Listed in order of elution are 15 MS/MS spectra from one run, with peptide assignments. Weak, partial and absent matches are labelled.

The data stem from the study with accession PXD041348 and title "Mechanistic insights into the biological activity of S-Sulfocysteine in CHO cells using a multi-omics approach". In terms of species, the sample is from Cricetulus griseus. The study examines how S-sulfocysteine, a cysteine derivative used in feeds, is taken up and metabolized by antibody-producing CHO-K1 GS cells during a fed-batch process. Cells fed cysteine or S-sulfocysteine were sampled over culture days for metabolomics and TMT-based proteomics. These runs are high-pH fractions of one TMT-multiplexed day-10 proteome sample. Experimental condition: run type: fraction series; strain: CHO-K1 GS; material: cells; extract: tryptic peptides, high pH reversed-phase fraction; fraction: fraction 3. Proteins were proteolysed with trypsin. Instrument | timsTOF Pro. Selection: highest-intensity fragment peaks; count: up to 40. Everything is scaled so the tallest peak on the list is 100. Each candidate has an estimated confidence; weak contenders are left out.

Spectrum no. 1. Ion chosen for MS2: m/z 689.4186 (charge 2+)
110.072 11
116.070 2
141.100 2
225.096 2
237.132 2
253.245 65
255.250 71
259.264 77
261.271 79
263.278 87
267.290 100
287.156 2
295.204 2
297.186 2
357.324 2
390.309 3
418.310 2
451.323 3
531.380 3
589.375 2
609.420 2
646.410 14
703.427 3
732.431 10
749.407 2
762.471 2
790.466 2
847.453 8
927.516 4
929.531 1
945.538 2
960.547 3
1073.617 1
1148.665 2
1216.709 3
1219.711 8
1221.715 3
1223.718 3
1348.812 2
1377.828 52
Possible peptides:
#1 [TMTpro]-LIDGSHK[TMTpro]: 0.90
Peak labels:
p: 1377.828
b3: 646.410
H immonium: 110.072
y4: 732.431
y5: 847.453
b6: 927.516
y1: 451.323
b4: 703.427
y6: 960.547
a1: 390.309
b2: 531.380
a5: 762.471
b5: 790.466

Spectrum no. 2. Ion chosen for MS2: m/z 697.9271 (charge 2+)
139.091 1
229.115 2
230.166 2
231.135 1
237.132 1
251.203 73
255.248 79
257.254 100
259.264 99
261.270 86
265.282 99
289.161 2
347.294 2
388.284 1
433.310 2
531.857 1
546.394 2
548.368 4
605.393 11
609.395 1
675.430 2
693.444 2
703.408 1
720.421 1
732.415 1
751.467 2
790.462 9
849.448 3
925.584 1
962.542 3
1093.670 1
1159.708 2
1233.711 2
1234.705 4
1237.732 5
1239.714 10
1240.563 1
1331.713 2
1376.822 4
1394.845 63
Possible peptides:
#1 K[TMTpro]LEDGPK[TMTpro]: 0.80
#2 something unlisted: 0.20
Peak labels:
p: 1394.845
y3: 605.393
b4: 790.462
y2: 548.368
y5: 849.448
y6: 962.542
b3: 675.430
b2: 546.394
y1-H2O: 433.310
y4: 720.421
y4-NH3: 703.408

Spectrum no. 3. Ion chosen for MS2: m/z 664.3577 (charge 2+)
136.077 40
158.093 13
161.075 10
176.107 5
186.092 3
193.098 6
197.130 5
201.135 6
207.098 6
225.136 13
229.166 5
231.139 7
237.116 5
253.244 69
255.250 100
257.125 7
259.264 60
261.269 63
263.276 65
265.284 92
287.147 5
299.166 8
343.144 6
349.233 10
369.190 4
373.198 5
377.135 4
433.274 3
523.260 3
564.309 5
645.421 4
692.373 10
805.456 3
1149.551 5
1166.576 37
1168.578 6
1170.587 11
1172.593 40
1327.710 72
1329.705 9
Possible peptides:
#1 [TMTpro]-AGMQLQGYR: 0.55
#2 something unlisted: 0.45
Peak labels:
p: 1327.710
Y immonium: 136.077
y1-NH3: 158.093
b4: 692.373
b3: 564.309
b2: 433.274
y4: 523.260
b5: 805.456

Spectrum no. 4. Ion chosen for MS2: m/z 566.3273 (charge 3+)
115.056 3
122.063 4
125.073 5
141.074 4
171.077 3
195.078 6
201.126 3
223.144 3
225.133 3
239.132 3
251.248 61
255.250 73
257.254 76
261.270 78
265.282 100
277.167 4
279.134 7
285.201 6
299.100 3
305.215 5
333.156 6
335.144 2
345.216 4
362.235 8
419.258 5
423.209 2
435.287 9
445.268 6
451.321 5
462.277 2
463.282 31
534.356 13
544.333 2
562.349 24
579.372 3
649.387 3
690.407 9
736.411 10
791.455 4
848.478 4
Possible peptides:
#1 [TMTpro]-GTVQTGLDT[Dehydrated]SK[TMTpro]: 0.40
#2 [TMTpro]-GTVQTGLDTS[Dehydrated]K[TMTpro]: 0.30
#3 [TMTpro]-GTVQTGLD[Dehydrated]TSK[TMTpro]: 0.20
The fragments leave the site open.
Peak labels (first sequence):
b2: 463.282
b3: 562.349
a3: 534.356
y4: 736.411
b4: 690.407
a2: 435.287
b1: 362.235
b2-H2O: 445.268
cleaved tag: 305.215
y1: 451.321
b5: 791.455
b6: 848.478
b3-H2O: 544.333

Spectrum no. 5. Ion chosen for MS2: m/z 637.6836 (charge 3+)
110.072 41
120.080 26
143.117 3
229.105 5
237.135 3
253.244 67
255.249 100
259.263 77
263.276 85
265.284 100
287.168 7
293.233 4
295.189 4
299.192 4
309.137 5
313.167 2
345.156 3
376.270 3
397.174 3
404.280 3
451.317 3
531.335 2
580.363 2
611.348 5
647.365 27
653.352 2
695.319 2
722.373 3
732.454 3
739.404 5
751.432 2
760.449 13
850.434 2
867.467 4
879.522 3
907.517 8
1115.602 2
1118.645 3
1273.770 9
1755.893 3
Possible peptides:
#1 [TMTpro]-VAGDIFHQQC[Carbamidomethyl]K[TMTpro]: 0.99
Peak labels:
H immonium: 110.072
b4: 647.365
F immonium: 120.080
b5: 760.449
b6: 907.517
y2: 611.348
y3: 739.404
y4: 867.467
a5: 732.454
y3-NH3: 722.373
y1: 451.317
b1: 404.280
a6: 879.522
y4-NH3: 850.434

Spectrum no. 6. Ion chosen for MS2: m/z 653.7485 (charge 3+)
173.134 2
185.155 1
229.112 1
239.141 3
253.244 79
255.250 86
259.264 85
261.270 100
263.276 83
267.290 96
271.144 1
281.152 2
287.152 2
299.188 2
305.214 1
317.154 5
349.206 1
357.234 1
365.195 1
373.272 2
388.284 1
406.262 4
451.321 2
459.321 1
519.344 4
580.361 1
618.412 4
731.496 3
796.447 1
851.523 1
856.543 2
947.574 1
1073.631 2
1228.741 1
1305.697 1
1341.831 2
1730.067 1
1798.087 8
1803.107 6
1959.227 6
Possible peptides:
#1 [TMTpro]-TLVITDK[TMTpro]EK[TMTpro]: 0.90
Peak labels:
p: 1959.227
b2: 519.344
b3: 618.412
b1: 406.262
b4: 731.496
y1: 451.321
y6: 1341.831
y2: 580.361
b6: 947.574
y5: 1228.741
cleaved tag: 305.214

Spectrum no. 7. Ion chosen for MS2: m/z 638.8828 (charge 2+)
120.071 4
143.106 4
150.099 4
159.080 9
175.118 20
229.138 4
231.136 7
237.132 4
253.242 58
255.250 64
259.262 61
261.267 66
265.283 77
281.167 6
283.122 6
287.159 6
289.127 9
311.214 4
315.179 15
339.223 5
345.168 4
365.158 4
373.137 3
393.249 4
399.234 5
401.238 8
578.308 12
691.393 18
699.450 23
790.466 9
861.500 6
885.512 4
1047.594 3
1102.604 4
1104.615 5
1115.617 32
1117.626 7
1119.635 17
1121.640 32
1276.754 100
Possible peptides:
#1 [TMTpro]-SADLVAQLR: 0.90
Peak labels:
p: 1276.754
y6: 699.450
y1: 175.118
b4: 691.393
b3: 578.308
b5: 790.466
b6: 861.500
y3-NH3: 399.234
y8: 885.512

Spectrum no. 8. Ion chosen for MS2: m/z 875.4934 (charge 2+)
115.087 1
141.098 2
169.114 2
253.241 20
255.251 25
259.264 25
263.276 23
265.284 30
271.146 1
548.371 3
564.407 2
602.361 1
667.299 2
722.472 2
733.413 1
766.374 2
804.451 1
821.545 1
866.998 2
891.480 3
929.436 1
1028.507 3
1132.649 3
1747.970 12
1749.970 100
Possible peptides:
#1 [TMTpro]-C[Carbamidomethyl]SDVYVGTLK[TMTpro]: 0.85
#2 something unlisted: 0.15
Peak labels:
p: 1749.970
b6: 1028.507
y4: 722.472
y2: 564.407
b4: 766.374
b3: 667.299
y5: 821.545
b5: 929.436

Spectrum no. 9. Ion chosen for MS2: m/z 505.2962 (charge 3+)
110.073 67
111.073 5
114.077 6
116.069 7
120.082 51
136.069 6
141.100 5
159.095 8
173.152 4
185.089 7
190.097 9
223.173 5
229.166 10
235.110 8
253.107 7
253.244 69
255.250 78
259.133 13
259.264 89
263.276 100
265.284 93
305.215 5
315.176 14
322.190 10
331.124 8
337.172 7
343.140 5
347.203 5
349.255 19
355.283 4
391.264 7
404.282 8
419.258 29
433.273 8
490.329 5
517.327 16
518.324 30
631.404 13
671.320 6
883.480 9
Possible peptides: unidentified

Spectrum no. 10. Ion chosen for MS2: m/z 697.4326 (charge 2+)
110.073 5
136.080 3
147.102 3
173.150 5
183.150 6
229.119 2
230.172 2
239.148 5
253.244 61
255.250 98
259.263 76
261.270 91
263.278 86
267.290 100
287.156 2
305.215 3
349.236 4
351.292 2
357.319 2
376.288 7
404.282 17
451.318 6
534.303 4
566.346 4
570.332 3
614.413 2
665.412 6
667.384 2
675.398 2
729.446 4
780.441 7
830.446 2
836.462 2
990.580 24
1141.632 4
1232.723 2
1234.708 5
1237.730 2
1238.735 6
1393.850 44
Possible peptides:
#1 [TMTpro]-VPIDVDK[TMTpro]: 0.80
#2 something unlisted: 0.20
Peak labels:
p: 1393.850
y6: 990.580
b1: 404.282
y4: 780.441
a1: 376.288
y1: 451.318
y3: 665.412
y2: 566.346
b4: 729.446
cleaved tag: 305.215
b3: 614.413

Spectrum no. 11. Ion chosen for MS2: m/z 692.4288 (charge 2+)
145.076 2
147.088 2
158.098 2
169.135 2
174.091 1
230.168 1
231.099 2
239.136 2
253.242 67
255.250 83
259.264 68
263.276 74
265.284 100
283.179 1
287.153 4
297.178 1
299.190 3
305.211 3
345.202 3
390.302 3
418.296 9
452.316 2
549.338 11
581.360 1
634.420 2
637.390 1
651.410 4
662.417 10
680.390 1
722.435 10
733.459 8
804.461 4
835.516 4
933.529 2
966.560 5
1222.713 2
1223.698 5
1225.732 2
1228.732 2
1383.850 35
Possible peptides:
#1 [TMTpro]-IMIAAEK[TMTpro]: 0.65
#2 something unlisted: 0.35
Peak labels:
p: 1383.850
b2: 549.338
b3: 662.417
y4: 722.435
b1: 418.296
b4: 733.459
y6: 966.560
y5: 835.516
y3: 651.410
cleaved tag: 305.211
a1: 390.302
a3: 634.420
b6: 933.529

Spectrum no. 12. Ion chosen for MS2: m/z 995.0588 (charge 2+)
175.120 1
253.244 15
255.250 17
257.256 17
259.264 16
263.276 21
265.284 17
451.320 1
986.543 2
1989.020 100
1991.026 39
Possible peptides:
#1 [TMTpro]-SALGAEDNYTLVK[TMTpro]: 0.60
#2 something unlisted: 0.40
Peak labels:
p-NH3²⁺: 986.543
y1: 451.320

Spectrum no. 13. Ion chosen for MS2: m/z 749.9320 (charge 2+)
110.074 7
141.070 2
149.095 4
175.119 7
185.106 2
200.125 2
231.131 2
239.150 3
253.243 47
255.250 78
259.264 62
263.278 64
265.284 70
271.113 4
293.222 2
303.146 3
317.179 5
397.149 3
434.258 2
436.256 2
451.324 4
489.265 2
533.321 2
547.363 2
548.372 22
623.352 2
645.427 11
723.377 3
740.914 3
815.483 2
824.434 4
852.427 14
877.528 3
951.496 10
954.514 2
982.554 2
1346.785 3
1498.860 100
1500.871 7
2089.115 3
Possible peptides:
#1 [TMTpro]-MWTEVPK[TMTpro]: 0.80
#2 something unlisted: 0.20
Peak labels:
p: 1498.860
y2: 548.372
b4: 852.427
b5: 951.496
y1: 451.324
a4: 824.434
b3: 723.377
p-H2O²⁺: 740.914
y5: 877.528
b1: 436.256

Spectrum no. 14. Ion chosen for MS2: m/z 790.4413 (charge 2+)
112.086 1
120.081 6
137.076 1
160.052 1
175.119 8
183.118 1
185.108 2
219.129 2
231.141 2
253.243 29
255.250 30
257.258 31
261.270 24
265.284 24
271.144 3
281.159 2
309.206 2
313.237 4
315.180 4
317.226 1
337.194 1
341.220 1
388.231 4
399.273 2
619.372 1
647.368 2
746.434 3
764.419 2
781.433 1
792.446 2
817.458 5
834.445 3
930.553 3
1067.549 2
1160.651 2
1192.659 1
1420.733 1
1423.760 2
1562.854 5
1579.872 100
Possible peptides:
#1 [TMTpro]-DNLVAIFDVNR: 0.85
#2 something unlisted: 0.15
Peak labels:
p: 1579.872
y1: 175.119
F immonium: 120.081
b5: 817.458
y3: 388.231
b4: 746.434
y7: 834.445
b6: 930.553
y10: 1160.651
b3: 647.368
a3: 619.372
R-NH3 immonium: 112.086
b8: 1192.659
p-H2O²⁺: 781.433

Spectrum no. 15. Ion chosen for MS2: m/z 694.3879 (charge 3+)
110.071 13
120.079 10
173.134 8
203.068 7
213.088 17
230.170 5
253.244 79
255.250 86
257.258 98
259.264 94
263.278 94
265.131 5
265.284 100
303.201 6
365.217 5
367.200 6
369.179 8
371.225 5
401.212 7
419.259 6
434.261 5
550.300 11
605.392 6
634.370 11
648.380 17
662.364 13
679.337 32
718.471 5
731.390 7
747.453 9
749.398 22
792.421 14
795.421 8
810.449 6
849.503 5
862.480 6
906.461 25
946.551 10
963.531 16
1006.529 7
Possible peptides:
#1 [TMTpro]-NMELNVLDSLNT[Dehydrated]K[TMTpro]: 0.15
#2 [TMTpro]-NMELNVLDS[Dehydrated]LNTK[TMTpro]: 0.10
#3 [TMTpro]-NMELNVLD[Dehydrated]SLNTK[TMTpro]: 0.10
#4 something unlisted: 0.65
The fragments leave the site open.
Peak labels (first sequence):
b3: 679.337
b5: 906.461
y6: 963.531
b4: 792.421
b2: 550.300
b1: 419.259